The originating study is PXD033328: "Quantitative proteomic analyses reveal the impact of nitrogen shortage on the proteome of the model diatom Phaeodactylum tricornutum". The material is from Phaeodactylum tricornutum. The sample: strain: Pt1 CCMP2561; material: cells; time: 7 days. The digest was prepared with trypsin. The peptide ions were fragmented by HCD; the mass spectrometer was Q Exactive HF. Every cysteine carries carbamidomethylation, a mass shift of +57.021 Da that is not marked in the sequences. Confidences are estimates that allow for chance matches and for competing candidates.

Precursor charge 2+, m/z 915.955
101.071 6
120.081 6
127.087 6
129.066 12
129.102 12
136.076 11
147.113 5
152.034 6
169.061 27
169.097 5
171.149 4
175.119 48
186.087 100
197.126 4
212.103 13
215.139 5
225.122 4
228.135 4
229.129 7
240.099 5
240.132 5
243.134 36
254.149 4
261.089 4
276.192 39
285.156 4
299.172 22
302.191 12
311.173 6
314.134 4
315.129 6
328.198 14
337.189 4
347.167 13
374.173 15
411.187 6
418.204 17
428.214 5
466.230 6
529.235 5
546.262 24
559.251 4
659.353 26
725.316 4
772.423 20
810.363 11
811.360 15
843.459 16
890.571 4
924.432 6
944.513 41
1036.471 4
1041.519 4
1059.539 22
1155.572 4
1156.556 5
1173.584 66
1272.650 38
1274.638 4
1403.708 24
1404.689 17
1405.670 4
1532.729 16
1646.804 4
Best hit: GQIEMVNDTALIQAGDR (prob. 99%)
PTMs: none; Formula: C75H127N23O28S; Theoretical neutral mass: 1829.8942 Da; Explained intensity: 71%; Bond coverage: 14 of 16; Protein's organism: Phaeodactylum tricornutum
Matched peaks:
101.071 6 Q immonium
120.081 6 ?
127.087 6 ?
129.066 12 internal AG
129.102 12 ?
136.076 11 ?
147.113 5 ?
152.034 6 ?
169.061 27 b2-17
169.097 5 ?
171.149 4 ?
175.119 48 y1
186.087 100 b2
197.126 4 ?
212.103 13 ?
215.139 5 internal IE-28
225.122 4 internal IE-18
228.135 4 ?
229.129 7 ?
240.099 5 ?
240.132 5 ?
243.134 36 internal IE
254.149 4 ?
261.089 4 internal EM
276.192 39 ?
285.156 4 ?
299.172 22 b3
302.191 12 ?
311.173 6 ?
314.134 4 ?
315.129 6 ?
328.198 14 ?
337.189 4 ?
347.167 13 y3
374.173 15 internal IEM
411.187 6 b4-17
418.204 17 y4
428.214 5 b4
466.230 6 ?
529.235 5 y5-17
546.262 24 y5
559.251 4 b5
659.353 26 y6
725.316 4 ?
772.423 20 y7
810.363 11 ?
811.360 15 ?
843.459 16 y8
890.571 4 ?
924.432 6 ?
944.513 41 y9
1036.471 4 ?
1041.519 4 y10-18
1059.539 22 y10
1155.572 4 y11-18
1156.556 5 y11-17
1173.584 66 y11
1272.650 38 y12
1274.638 4 ?
1403.708 24 y13
1404.689 17 ?
1405.670 4 ?
1532.729 16 y14
1646.804 4 ?